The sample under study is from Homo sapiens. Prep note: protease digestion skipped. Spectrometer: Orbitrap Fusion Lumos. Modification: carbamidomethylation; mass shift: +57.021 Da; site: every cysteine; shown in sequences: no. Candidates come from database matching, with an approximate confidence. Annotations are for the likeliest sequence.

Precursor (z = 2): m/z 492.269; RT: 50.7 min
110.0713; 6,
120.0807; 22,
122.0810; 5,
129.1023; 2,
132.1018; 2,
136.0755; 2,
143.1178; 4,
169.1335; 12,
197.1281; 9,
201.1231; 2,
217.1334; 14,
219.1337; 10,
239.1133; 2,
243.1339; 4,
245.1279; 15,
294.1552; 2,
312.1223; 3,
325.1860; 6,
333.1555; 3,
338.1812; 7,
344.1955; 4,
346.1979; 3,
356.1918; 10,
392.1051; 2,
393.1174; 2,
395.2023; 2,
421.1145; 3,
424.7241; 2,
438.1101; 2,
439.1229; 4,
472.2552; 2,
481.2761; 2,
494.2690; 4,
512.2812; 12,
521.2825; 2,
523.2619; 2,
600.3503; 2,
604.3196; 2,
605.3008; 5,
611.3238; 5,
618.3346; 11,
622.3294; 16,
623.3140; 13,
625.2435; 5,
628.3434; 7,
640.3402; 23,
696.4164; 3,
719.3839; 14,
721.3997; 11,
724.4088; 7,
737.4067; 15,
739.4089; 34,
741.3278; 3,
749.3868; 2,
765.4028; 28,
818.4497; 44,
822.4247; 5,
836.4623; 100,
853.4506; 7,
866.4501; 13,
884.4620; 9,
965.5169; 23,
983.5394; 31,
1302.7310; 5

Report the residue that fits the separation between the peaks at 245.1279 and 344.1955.
The spacing of 99.0676 matches valine (V), whose residue mass is 99.0684.

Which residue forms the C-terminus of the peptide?
V (valine).

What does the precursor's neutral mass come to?
In daltons, 982.523, from (m/z − 1.00728) × 2.

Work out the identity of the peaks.
219.1337: y2
356.1918: y3
512.2812: y5
640.3402: y6
739.4089: y7
836.4623: y8
245.1279: b2
344.1955: b3
472.2552: b4
628.3434: b6
765.4028: b7
866.4501: b8
201.1231: y2-H2O
338.1812: y3-H2O
494.2690: y5-H2O
622.3294: y6-H2O
623.3140: y6-NH3
721.3997: y7-H2O
818.4497: y8-H2O
611.3238: b6-NH3
424.7241: b8-H2O++
217.1334: a2
600.3503: a6
737.4067: a7
169.1335: internal-PV-CO
197.1281: internal-PV
239.1133: internal-HT
294.1552: internal-GVH
325.1860: internal-PVQ
395.2023: internal-GVHT
481.2761: internal-PVQGV
618.3346: internal-PVQGVH
110.0713: imm. H
120.0807: imm. F

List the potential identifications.
FPVQGVHTV (confidence 99%)

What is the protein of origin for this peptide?
AT-rich interactive domain-containing protein 2 (ARID2, Q68CP9), residues 669 to 677.

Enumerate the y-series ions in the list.
y2, y3, y5, y6, y7 and y8.